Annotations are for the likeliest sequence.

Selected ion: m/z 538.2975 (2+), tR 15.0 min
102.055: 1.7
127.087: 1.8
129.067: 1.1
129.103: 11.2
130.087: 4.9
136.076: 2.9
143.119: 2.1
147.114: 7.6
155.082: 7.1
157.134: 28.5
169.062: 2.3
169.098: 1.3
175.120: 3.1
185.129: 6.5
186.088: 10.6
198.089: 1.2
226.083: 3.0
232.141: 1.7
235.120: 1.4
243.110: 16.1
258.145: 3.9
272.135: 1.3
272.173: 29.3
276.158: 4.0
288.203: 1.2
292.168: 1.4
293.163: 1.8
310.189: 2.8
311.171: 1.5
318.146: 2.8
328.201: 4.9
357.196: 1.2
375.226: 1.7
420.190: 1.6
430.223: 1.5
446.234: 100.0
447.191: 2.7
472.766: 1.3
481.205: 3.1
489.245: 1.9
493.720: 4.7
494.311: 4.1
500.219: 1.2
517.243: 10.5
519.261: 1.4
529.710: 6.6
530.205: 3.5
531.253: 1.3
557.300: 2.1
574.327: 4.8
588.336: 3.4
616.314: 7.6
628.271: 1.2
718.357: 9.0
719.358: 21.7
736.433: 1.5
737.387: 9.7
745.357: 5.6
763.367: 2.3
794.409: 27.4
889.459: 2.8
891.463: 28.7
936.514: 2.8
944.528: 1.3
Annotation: 147.114 y1 | 276.158 y2 | 375.226 y3 | 574.327 y5 | 737.387 y6 | 794.409 y7 | 891.463 y8 | 446.234 y8^2+ | 185.129 b2 | 129.103 y1-18 | 130.087 y1-17 | 258.145 y2-18 | 557.300 y5-17 | 157.134 a2 | 127.087 internal PG-28 | 155.082 internal PG | 318.146 internal PGY | 420.190 internal GYQA | 517.243 internal PGYQA | 616.314 internal PGYQAV | 102.055 imm. E | 136.076 imm. Y
ID: AIPGYQAVEK
Probability correct: 99%
Also possible: n/a
Modified residues: none | Molecular formula: C49H78N12O15 | Monoisotopic mass: 1074.5710 Da | Precursor error: +8.8 ppm | Intensity explained: 61% | Backbone bonds with an ion: 7 of 9 | Measured neutral mass: 1074.580 Da | Stretches of unproven order: A1-I2, Q6-A7

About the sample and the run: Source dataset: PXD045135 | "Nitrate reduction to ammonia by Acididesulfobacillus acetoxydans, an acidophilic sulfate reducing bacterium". The sample material stems from Acididesulfobacillus acetoxydans. Experimental condition: strain: DSM 29876; material: cells; medium: anoxic basal medium with glycerol and yeast extract; time: mid-exponential phase; treatment: nitrate as electron acceptor (20 mM nitrate). The peptides result from digestion with trypsin. Instrument = Orbitrap Exploris 480; fragmentation = HCD.